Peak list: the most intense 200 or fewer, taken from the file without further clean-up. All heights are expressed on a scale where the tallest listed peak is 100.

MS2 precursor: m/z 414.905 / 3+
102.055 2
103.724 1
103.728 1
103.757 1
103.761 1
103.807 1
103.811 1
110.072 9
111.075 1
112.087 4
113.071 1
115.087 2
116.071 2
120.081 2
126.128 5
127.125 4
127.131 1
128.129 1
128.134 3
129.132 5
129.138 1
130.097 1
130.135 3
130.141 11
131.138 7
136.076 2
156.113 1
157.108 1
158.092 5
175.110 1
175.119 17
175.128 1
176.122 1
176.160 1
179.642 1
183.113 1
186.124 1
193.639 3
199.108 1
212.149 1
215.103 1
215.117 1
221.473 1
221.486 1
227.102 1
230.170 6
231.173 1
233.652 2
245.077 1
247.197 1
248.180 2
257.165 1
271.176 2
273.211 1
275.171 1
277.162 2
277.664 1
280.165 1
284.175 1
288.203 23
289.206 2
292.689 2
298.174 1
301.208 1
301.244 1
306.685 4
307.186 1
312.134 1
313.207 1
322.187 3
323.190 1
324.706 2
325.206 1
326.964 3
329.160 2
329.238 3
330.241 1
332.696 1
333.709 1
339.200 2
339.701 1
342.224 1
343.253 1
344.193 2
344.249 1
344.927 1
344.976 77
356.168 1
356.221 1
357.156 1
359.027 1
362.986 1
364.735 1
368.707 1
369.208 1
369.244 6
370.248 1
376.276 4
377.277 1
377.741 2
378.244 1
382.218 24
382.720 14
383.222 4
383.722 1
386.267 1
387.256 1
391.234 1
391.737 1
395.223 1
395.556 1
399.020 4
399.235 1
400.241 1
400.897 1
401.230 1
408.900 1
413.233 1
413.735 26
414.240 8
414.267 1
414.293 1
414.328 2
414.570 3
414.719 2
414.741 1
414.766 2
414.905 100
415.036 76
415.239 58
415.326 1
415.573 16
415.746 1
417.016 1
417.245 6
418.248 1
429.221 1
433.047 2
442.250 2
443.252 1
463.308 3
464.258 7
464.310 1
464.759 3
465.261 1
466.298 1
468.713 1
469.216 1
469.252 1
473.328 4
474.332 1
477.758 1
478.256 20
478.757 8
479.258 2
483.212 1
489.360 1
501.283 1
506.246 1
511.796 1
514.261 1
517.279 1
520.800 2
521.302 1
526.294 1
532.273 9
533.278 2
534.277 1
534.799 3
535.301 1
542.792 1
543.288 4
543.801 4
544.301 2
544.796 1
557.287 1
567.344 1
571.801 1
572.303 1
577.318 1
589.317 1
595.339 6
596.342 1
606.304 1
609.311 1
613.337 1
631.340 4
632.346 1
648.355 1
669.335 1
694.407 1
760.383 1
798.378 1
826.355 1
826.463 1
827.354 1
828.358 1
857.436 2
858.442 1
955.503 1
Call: (+229.16)-RPEVDELR
Reliability: high
Formula: C50[13C]4H92N15[15N]O17
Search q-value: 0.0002
Observed mass: 1241.693 Da
Labelled peaks:
E immonium	102.055
R-NH3 immonium	112.087
reporter ion	126.128
reporter ion	127.125
reporter ion	127.131
reporter ion	128.129
reporter ion	128.134
reporter ion	129.132
reporter ion	129.138
reporter ion	130.135
reporter ion	130.141
reporter ion	131.138
y1-H2O	157.108
y1-NH3	158.092
y1	175.119
y1 13C	176.122
b1++	193.639
tag ion	230.170
tag ion 13C	231.173
b2-NH3++	233.652
y2-NH3	271.176
y2	288.203
y2 13C	289.206
b3-NH3++	298.174
b3++	306.685
b3++ 13C	307.186
b4++	356.221
b1	386.267
y3-H2O	399.235
y3-H2O 13C	400.241
p-H2O+++	408.900
p+++	414.905
p+++ 13C	415.239
p+++ 13C2	415.573
y3	417.245
y3 13C	418.248
y7++	429.221
b2-NH3	466.298
b6-H2O++	469.252
b6++	478.256
b6++ 13C	478.757
b6++ 13C2	479.258
y4-H2O	514.261
y4	532.273
y4 13C	533.278
y4 13C2	534.277
b7++	534.799
b7++ 13C	535.301
b3-NH3	595.339
b3-NH3 13C	596.342
y5	631.340
y5 13C	632.346
b4-NH3	694.407
y6	760.383
b5	826.463
y7	857.436
y7 13C	858.442
b6	955.503

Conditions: The sample derives from Oceanidesulfovibrio marinus. The sample: run type: fraction series; strain: CS1; material: cells. Proteins were cut into peptides with trypsin. Mass spectrometer Q Exactive Plus, fragmentation HCD.